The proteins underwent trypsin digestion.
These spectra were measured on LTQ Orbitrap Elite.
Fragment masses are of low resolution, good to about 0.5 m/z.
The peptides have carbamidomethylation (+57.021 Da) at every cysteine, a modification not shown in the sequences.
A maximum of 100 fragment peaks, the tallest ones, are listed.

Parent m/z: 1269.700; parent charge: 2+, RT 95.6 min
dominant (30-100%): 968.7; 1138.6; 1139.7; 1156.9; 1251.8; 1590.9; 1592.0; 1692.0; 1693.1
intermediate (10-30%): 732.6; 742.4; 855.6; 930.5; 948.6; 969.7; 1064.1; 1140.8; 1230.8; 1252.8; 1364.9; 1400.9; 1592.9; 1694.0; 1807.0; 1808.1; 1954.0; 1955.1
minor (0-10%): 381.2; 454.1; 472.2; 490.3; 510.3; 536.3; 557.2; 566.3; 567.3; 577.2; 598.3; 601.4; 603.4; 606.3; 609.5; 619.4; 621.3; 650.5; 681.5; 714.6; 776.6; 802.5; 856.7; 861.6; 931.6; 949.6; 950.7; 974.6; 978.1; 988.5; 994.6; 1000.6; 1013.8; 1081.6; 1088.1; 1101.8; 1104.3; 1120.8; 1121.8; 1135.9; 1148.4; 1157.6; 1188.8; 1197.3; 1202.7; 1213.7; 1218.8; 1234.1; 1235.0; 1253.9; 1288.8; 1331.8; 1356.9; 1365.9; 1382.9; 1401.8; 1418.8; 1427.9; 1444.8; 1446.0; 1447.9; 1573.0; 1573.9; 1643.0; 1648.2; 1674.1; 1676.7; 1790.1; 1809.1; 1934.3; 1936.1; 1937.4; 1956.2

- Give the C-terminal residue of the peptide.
  K, lysine.

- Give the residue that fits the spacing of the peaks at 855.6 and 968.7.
  The gap amounts to 113.1; the matching residue is leucine or isoleucine (L/I) at residue mass 113.1.

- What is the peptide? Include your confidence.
  LIWTAFDTPELIGILLHDETIK (high, 99%)

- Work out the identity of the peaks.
  490.3: y4+, 742.4: y6+, 855.6: y7+, 968.7: y8+, 1081.6: y9+, 1138.6: y10+, 1251.8: y11+, 1364.9: y12+, 1590.9: y14+, 1692.0: y15+, 1807.0: y16+, 1954.0: y17+, 1156.9: y20++, 732.6: b6+, 948.6: b8+, 1400.9: b12+, 1934.3: b17+, 472.2: y4-H2O+, 1120.8: y10-H2O+, 1573.0: y14-H2O+, 1573.9: y14-NH3+, 1674.1: y15-H2O+, 1936.1: y17-H2O+, 567.3: b5-H2O+, 714.6: b6-H2O+, 930.5: b8-H2O+, 856.7: y7+ isotope, 931.6: b8-H2O+ isotope, 949.6: b8+ isotope, 969.7: y8+ isotope, 1139.7: y10+ isotope, 1252.8: y11+ isotope, 1365.9: y12+ isotope, 1401.8: b12+ isotope, 1592.0: y14+ isotope, 1693.1: y15+ isotope, 1808.1: y16+ isotope, 1955.1: y17+ isotope